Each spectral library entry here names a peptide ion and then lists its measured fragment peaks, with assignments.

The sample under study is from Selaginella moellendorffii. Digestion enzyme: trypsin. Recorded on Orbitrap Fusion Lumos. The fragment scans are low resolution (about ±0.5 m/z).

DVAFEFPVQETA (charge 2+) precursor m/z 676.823
> 433.38: 4 [b4]
> 448.37: 3 [y4]
> 544.30: 2
> 548.15: 7
> 561.06: 3
> 562.36: 27 [b5]
> 563.37: 4 [b5 M+1]
> 583.65: 55
> 584.48: 7
> 610.09: 5
> 618.28: 4
> 619.23: 100
> 620.07: 13
> 626.58: 3 [y6-H2O]
> 632.64: 14
> 644.46: 49 [y6]
> 645.48: 10 [y6 M+1]
> 646.53: 3
> 658.68: 3
> 665.85: 3
> 667.78: 11 [precursor-H2O^2]
> 702.62: 4
> 709.44: 37 [b6]
> 710.47: 11 [b6 M+1]
> 773.64: 3 [y7-H2O]
> 791.61: 34 [y7]
> 792.56: 13 [y7 M+1]
> 857.75: 7
> 905.68: 8 [b8]
> 906.67: 3 [b8 M+1]
> 914.83: 4
> 920.61: 5 [y8]
> 1023.72: 2
> 1033.75: 6 [b9]
> 1034.74: 3 [b9 M+1]
> 1067.75: 3 [y9]
> 1162.76: 6 [b10]
> 1163.78: 4 [b10 M+1]
> 1165.84: 3
> 1236.86: 2
How sure: almost certain